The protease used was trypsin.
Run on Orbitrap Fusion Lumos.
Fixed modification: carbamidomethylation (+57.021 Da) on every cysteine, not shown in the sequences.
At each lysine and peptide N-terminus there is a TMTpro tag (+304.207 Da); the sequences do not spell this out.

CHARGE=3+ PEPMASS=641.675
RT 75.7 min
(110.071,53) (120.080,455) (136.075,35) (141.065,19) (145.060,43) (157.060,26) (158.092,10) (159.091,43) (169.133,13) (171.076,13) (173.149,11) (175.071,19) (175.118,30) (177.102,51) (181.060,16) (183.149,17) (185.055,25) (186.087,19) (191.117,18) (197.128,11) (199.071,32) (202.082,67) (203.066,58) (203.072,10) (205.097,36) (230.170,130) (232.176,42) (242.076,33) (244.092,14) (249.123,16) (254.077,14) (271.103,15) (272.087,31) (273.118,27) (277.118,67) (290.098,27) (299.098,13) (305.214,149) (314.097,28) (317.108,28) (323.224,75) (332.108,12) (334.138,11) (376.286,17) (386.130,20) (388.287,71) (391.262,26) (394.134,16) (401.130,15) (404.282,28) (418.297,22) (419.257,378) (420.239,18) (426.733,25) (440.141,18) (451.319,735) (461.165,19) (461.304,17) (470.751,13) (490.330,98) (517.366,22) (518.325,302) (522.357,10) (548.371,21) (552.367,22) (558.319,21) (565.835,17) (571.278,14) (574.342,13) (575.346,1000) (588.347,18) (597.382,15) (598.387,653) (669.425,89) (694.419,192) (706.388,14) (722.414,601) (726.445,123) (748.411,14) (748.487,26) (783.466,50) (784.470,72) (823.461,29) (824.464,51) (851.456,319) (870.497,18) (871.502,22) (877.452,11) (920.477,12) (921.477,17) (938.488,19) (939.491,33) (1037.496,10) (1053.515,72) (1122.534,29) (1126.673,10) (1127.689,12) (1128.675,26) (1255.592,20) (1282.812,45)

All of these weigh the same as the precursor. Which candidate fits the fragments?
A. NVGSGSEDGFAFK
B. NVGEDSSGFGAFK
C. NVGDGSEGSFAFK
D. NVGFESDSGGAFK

NVGFESDSGGAFK (D).

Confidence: very strong, 99%
Peak assignments: 120.08 -> Imm-F, 145.06 -> internal SG, 175.07 -> internal SD-CO, 177.10 -> internal GF-CO, 185.06 -> internal SD-H2O, 186.09 -> internal GGA, 202.08 -> internal SGG, 203.07 -> internal SD, 205.10 -> internal GF, 249.12 -> internal FE-CO, 272.09 -> internal SDS-H2O, 273.12 -> internal SGGA, 277.12 -> internal FE, 290.10 -> internal SDS, 305.21 -> tag ion, 314.10 -> internal ESD-H2O, 317.11 -> internal DSGG, 332.11 -> internal ESD, 334.14 -> internal GFE, 391.26 -> a1, 419.26 -> b1, 451.32 -> y1, 490.33 -> a2, 518.33 -> b2, 558.32 -> b3-NH3, 575.35 -> b3, 598.39 -> y2, 669.43 -> y3, 694.42 -> a4, 722.41 -> b4, 726.45 -> y4, 783.47 -> y5, 823.46 -> a5, 851.46 -> b5, 870.50 -> y6, 920.48 -> b6-H2O, 938.49 -> b6, 1053.52 -> b7, 1122.53 -> b8-H2O